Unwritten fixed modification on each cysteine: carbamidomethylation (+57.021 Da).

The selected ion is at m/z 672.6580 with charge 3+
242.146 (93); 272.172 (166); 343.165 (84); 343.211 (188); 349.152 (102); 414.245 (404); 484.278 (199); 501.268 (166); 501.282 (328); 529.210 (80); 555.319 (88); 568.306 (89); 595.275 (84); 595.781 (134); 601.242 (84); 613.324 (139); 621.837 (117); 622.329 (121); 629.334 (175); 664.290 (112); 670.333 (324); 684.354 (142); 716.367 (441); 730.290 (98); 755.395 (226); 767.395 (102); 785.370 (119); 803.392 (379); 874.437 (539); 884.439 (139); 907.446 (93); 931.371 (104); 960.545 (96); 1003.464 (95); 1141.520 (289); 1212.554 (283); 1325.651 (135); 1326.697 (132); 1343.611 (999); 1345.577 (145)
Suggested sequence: VLAEAEAAEEEASSQSAAPR
How sure: 0.99
Formula: C82H134N24O35
Precursor mass error: +3.9 ppm
Share of listed intensity explained: 45%
Bonds covered: 14 of 19
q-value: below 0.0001
Protein's organism: Caulobacter vibrioides
Measured neutral mass: 2014.952 Da
Order taken from the database: V1-A5, P19-R20
Assignments:
242.146 (93) = ?; 272.172 (166) = y2+; 343.165 (84) = ?; 343.211 (188) = y3+; 349.152 (102) = ?; 414.245 (404) = y4+; 484.278 (199) = b5+; 501.268 (166) = ?; 501.282 (328) = y5+; 529.210 (80) = ?; 555.319 (88) = ?; 568.306 (89) = ?; 595.275 (84) = ?; 595.781 (134) = ?; 601.242 (84) = ?; 613.324 (139) = b6+; 621.837 (117) = ?; 622.329 (121) = ?; 629.334 (175) = y6+; 664.290 (112) = ?; 670.333 (324) = ?; 684.354 (142) = b7+; 716.367 (441) = y7+; 730.290 (98) = ?; 755.395 (226) = b8+; 767.395 (102) = ?; 785.370 (119) = ?; 803.392 (379) = y8+; 874.437 (539) = y9+; 884.439 (139) = b9+; 907.446 (93) = ?; 931.371 (104) = ?; 960.545 (96) = ?; 1003.464 (95) = y10+; 1141.520 (289) = ?; 1212.554 (283) = ?; 1325.651 (135) = ?; 1326.697 (132) = ?; 1343.611 (999) = ?; 1345.577 (145) = ?

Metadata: The biological material was derived from Caulobacter vibrioides NA1000. The sample: strain: NA1000; material: whole cells. The digestion used trypsin. Run on timsTOF Pro.